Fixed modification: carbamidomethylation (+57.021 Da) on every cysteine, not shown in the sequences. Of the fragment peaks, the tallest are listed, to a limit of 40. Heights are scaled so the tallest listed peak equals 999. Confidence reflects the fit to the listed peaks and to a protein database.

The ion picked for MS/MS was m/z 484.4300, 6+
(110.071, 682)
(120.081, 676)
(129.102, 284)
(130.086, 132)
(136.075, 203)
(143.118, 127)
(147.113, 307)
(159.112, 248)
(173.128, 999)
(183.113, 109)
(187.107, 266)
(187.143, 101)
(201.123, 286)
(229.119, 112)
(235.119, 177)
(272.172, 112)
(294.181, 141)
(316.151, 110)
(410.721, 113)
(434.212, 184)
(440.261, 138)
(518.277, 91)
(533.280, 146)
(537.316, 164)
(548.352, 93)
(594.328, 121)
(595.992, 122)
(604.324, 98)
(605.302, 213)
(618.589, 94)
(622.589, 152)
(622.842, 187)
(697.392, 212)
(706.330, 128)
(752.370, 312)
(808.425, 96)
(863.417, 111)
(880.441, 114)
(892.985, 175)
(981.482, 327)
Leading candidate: VSLDPHAQVAVGILRNHLTQFSSHFK (0.90)
Elemental formula: C131H205N39O36; Calculated monoisotopic mass: 2900.5409 Da; Matched intensity: 74%; Cleavages seen: 9 of 25; Protein: Glycogen debranching enzyme (Agl, F8VPN4); Observed mass: 2900.536 Da; Stretches of unproven order: V1-S2, L3-V11, G12-L18, S23-H24
Assigned peaks:
(110.071, 682) = imm(H)
(120.081, 676) = imm(F)
(129.102, 284) = y1-H2O
(130.086, 132) = y1-NH3
(136.075, 203) = none
(143.118, 127) = none
(147.113, 307) = y1
(159.112, 248) = a2
(173.128, 999) = internal SL-CO
(183.113, 109) = internal SL-H2O
(187.107, 266) = b2
(187.143, 101) = none
(201.123, 286) = internal SL
(229.119, 112) = internal LD
(235.119, 177) = internal PH
(272.172, 112) = none
(294.181, 141) = y2
(316.151, 110) = internal SLD
(410.721, 113) = none
(434.212, 184) = internal PHAQ
(440.261, 138) = none
(518.277, 91) = y4
(533.280, 146) = internal PHAQV
(537.316, 164) = none
(548.352, 93) = none
(594.328, 121) = none
(595.992, 122) = none
(604.324, 98) = internal PHAQVA
(605.302, 213) = y5
(618.589, 94) = none
(622.589, 152) = none
(622.842, 187) = none
(697.392, 212) = none
(706.330, 128) = none
(752.370, 312) = y6
(808.425, 96) = none
(863.417, 111) = y7-NH3
(880.441, 114) = y7
(892.985, 175) = y15++
(981.482, 327) = y8

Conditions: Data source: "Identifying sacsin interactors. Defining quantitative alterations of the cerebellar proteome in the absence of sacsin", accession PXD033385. The study's record names Homo sapiens and Mus musculus. The sample: strain: C57BL/6; material: cerebellum; genotype: wild type; extract: whole tissue lysate (8 M urea); method: Orbitrap Exploris 480. Digestion of the proteins employed trypsin. MS/MS fragmentation: HCD.